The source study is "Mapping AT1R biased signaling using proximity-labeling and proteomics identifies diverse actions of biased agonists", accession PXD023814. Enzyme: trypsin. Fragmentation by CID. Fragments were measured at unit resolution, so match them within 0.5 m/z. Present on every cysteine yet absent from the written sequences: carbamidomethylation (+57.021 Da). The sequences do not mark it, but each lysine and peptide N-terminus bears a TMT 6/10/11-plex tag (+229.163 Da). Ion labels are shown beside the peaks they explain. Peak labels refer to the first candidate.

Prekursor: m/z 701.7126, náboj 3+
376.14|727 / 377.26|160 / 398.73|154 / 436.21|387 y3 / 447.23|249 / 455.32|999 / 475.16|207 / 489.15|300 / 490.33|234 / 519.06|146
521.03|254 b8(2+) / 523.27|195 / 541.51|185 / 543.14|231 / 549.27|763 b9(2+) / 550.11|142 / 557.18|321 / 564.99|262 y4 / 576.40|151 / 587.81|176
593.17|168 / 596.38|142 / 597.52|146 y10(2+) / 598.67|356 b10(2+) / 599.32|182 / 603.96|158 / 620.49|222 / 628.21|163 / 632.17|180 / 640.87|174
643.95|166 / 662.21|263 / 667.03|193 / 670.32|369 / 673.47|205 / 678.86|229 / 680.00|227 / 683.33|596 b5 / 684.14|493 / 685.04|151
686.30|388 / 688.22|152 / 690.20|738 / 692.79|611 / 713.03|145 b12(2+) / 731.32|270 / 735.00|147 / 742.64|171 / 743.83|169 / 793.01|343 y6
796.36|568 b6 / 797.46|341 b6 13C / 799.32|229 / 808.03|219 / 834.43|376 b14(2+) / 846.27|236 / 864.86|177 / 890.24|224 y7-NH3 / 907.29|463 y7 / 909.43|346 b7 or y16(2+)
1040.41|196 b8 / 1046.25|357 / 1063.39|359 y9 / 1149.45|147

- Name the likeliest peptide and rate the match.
  GVLIALLMGVNNNETCR (very strong, 99%)

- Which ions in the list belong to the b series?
  b5, b6, b8, b9, b10, b12 and b14.